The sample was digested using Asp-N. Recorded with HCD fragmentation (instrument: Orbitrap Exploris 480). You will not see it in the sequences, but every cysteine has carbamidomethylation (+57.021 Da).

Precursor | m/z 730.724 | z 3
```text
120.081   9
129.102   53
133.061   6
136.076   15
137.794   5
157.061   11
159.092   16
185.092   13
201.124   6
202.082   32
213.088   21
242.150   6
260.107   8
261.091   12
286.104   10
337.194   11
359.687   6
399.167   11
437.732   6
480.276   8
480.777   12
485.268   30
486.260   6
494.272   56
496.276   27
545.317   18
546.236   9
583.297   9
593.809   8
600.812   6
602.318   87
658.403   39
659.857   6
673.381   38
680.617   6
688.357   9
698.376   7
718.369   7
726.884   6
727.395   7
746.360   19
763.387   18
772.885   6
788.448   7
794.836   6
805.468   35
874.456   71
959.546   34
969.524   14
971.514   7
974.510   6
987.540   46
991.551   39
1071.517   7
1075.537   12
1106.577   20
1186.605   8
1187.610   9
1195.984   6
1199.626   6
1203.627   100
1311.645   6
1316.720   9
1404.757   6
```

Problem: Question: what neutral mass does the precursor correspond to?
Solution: 2189.150 Da, i.e. (m/z − 1.00728) × 3.

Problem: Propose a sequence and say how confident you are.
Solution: {"SNPRQYKIPDWFLNRQK": "99%"}

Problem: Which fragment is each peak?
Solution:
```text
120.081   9 imm(F)
129.102   53 y1-H2O
133.061   6 unknown
136.076   15 imm(Y)
137.794   5 unknown
157.061   11 unknown
159.092   16 imm(W)
185.092   13 internal PD-CO
201.124   6 unknown
202.082   32 b2
213.088   21 internal PD
242.150   6 unknown
260.107   8 unknown
261.091   12 unknown
286.104   10 unknown
337.194   11 unknown
359.687   6 unknown
399.167   11 internal PDW
437.732   6 b7++
480.276   8 unknown
480.777   12 unknown
485.268   30 b8-H2O++
486.260   6 unknown
494.272   56 b8++
496.276   27 y7++
545.317   18 y4
546.236   9 internal PDWF
583.297   9 b5
593.809   8 y9-NH3++
600.812   6 unknown
602.318   87 y9++
658.403   39 y5
659.857   6 unknown
673.381   38 internal PRQYK
680.617   6 unknown
688.357   9 unknown
698.376   7 unknown
718.369   7 a6
726.884   6 unknown
727.395   7 unknown
746.360   19 b6
763.387   18 unknown
772.885   6 unknown
788.448   7 y6-NH3
794.836   6 unknown
805.468   35 y6
874.456   71 b7
959.546   34 a8
969.524   14 b8-H2O
971.514   7 unknown
974.510   6 unknown
987.540   46 b8
991.551   39 y7
1071.517   7 unknown
1075.537   12 unknown
1106.577   20 y8
1186.605   8 y9-NH3
1187.610   9 y9-NH3 iso1
1195.984   6 unknown
1199.626   6 b10
1203.627   100 y9
1311.645   6 unknown
1316.720   9 y10
1404.757   6 unknown
```

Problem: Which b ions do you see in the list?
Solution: b2, b5, b6, b7, b8 and b10.

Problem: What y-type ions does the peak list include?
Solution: y4, y5, y6, y7, y8, y9 and y10.

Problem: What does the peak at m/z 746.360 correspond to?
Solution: m/z 746.360, ion b6, the first 6 residues (SNPRQY), charge 1+.

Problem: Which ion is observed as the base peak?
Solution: m/z 1203.627 is due to y9, that is, the last 9 residues (PDWFLNRQK), charge 1+.